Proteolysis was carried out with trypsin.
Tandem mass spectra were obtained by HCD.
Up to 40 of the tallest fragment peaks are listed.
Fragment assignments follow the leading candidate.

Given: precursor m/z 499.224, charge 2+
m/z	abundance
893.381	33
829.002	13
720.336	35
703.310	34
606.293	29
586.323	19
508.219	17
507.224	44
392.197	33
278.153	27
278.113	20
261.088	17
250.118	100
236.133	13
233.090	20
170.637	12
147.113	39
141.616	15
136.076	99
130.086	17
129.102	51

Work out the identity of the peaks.
y1 +K 147.113
y2 +M 278.153
y3 +N 392.197
y4 +D 507.224
y5 +V 606.293
y6 +N 720.336
b2 +NY 278.113
y1-H2O 129.102
y1-NH3 130.086
y6-NH3 703.310
b2-NH3 261.088
a2 250.118
imm(Y) 136.076

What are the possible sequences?
NYNVDNMK
Match confidence: 99%
Close rivals: none in contention